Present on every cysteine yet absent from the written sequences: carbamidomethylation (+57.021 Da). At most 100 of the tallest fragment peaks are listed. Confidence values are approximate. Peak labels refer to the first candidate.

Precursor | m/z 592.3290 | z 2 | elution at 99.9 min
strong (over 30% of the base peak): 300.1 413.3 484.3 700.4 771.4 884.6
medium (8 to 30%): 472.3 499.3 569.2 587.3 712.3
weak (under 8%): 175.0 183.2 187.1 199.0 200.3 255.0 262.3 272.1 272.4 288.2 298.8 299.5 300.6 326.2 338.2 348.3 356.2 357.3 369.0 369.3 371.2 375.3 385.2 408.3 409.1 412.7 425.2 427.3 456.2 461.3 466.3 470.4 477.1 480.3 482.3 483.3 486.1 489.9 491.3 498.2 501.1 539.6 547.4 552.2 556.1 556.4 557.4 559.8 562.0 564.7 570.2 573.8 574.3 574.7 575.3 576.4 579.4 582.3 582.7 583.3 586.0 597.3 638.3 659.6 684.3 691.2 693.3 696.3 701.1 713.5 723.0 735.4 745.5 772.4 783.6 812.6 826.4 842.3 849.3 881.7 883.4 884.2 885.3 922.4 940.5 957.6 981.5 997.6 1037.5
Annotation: {"187.1": "b2", "262.3": "y2", "300.1": "b3", "357.3": "y3-H2O", "385.2": "a4", "413.3": "b4", "466.3": "b5-H2O", "472.3": "y4", "484.3": "b5", "499.3": "y9++", "569.2": "y5-H2O", "570.2": "y5-H2O 13C", "579.4": "b6-H2O", "587.3": "y5", "597.3": "b6", "700.4": "y6", "712.3": "b7", "713.5": "b7 13C", "771.4": "y7", "772.4": "y7 13C", "884.6": "y8", "997.6": "y9", "1037.5": "b10"}
Putative IDs:
1. DALIALDPLDK (near certain, 99%)
Chemical formula: C53H90N12O18
Theoretical neutral mass: 1182.6496 Da
Precursor error: -5.2 ppm
Matched intensity: 71%
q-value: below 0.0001
Species: Prymnesium parvum
Order not fixed by the main ion series: D1-A2, P8-L9

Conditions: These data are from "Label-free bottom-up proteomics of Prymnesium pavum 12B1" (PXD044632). The sample under study is from Prymnesium parvum. The sample: strain: 12B1; material: lyophilized cell pellet; extract: tryptic peptides (urea/SDS lysate). The peptides result from digestion with trypsin. Spectra from Orbitrap Fusion, fragmentation method CID. MS2 resolution: low (0.5 m/z tolerance).